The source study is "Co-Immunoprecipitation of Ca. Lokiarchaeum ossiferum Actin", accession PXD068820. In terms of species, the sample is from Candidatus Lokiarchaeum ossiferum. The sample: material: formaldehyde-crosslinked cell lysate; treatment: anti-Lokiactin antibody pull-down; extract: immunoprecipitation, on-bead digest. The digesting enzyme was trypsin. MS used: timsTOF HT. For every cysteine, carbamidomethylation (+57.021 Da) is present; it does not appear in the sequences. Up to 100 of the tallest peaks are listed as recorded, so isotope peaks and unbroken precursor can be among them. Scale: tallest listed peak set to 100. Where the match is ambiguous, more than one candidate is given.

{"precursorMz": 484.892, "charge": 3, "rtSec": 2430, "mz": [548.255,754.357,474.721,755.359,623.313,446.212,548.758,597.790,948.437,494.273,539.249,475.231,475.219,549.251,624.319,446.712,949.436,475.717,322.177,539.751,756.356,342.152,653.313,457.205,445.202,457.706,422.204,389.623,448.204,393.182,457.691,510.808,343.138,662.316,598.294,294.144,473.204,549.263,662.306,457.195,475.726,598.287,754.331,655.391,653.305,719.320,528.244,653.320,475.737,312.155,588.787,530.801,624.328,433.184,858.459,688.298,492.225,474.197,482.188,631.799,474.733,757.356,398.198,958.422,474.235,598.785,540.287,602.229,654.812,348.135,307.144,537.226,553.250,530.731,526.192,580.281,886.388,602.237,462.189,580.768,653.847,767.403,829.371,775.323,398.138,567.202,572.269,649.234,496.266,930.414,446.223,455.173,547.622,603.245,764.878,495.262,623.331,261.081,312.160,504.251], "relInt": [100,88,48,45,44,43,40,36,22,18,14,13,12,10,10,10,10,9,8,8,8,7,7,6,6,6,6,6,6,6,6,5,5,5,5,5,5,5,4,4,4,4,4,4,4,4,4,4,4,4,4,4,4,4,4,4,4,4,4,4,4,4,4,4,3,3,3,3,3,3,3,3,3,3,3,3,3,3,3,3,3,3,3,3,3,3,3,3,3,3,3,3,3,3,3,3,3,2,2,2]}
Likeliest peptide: EEVFGHMETAFR
Conf.: very high, 99%
PTMs: none; Molecular formula: C64H93N17O20S; Bonds covered: 9 of 11; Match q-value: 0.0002; Protein: Pyruvate synthase subunit PorA (NEF87_002874, A0ABY6HVV1); Protein positions: 239-250; Precursor neutral mass: 1451.654 Da
Peaks accounted for: 494.273 = y(4), 623.313 = y(5), 312.160 = y(5)²⁺, 754.357 = y(6), 446.212 = y(7)²⁺, 948.437 = y(8), 474.721 = y(8)²⁺, 548.255 = y(9)²⁺, 597.790 = y(10)²⁺, 662.306 = y(11)²⁺, 530.731 = b(9)²⁺, 930.414 = y(8)-H2O, 539.249 = y(9)-H2O²⁺, 588.787 = y(10)-H2O²⁺, 653.305 = y(11)-H2O²⁺, 455.173 = internal-GHME, 446.712 = y(7)²⁺ M+1, 475.219 = y(8)²⁺ M+1, 475.717 = y(8)²⁺ M+2, 539.751 = y(9)-H2O²⁺ M+1, 548.758 = y(9)²⁺ M+1, 549.263 = y(9)²⁺ M+2, 598.287 = y(10)²⁺ M+1, 598.294 = y(10)²⁺ M+1, 598.785 = y(10)²⁺ M+2, 624.319 = y(5) M+1, 755.359 = y(6) M+1, 949.436 = y(8) M+1